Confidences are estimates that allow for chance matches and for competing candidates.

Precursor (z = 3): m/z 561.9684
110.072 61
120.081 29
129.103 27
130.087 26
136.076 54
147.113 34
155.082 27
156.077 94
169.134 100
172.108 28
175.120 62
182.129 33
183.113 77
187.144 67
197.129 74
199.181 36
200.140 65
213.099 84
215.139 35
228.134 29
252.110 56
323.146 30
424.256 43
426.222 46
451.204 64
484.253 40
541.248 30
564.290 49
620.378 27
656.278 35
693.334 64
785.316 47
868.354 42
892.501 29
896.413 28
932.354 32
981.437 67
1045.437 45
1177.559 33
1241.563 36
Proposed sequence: NHAQLEVTTDTLTLK
Confidence: 0.99
Could also be: n/a
Modifications: none; Molecular formula: C72H122N20O26; Calculated mass: 1682.8839 Da; Cleavages seen: 7 of 14; Source protein: SFRICE_000217 (SFRICE_000217, A0A2H1V4S3); Residues: 41-55; Organism: Spodoptera frugiperda; Order not fixed by the main ion series: N1-H2, T8-L14
Fragment matches: 110.072: Imm-H, 129.103: y1-H2O, 130.087: y1-NH3, 147.113: y1, 252.110: b2, 323.146: b3, 451.204: b4, 564.290: b5, 693.334: b6, 892.501: y8

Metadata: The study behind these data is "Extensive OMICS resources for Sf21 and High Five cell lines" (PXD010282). Species listed for the study: Spodoptera frugiperda and Trichoplusia ni. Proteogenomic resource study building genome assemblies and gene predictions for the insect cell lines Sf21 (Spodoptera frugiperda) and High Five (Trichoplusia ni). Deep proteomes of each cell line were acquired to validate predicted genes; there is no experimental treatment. Conditions of this sample: strain: Sf21; material: cells; extract: tryptic peptides, high pH reversed-phase prefractionated; method: MaxQuant Andromeda peak list, HCD FTMS. The sample was digested using trypsin. Fragments with a clear isotope pattern were recalculated as singly charged ions.